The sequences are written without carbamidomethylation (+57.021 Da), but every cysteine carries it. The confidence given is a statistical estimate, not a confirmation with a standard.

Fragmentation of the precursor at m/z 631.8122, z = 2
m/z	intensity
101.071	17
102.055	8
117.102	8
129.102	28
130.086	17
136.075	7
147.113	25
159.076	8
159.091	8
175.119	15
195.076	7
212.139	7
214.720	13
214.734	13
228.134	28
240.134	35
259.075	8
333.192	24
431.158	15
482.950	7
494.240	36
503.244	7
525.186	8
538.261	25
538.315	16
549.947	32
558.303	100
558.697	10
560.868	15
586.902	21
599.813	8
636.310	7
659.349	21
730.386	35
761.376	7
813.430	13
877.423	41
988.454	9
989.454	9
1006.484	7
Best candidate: ASVQM[+15.9949]ATPGAWK - confident
Theoretical neutral mass: 1261.6125 Da
Mass error: -2.1 ppm
Explained intensity: 65%
Bonds covered: 8 of 11
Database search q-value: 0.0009
From protein: Supervillin (Svil, Q8K4L3)
Position in protein: 1030-1041
Precursor neutral mass: 1261.610 Da
Annotated peaks:
147.11 → y1
333.19 → y2
558.30 → y5
659.35 → y6
730.39 → y7
877.42 → y8
503.24 → y9 2+
159.08 → b2
129.10 → y1-H2O
130.09 → y1-NH3
813.43 → y8-CH4SO
988.45 → y9-NH3
494.24 → y9-H2O 2+
240.13 → b3-H2O
599.81 → parent-CH4SO 2+
228.13 → internal-VQ
101.07 → immonium Q
159.09 → immonium W
989.45 → y9-NH3 isotope

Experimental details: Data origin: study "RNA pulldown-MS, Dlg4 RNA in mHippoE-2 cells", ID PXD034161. Species: Mus musculus. Experimental condition: strain: mHippoE-2; material: hippocampal cell line lysate; extract: RNA pulldown, streptavidin-agarose, biotin elution. The peptides result from digestion with trypsin. The mass spectrometer was Q Exactive HF.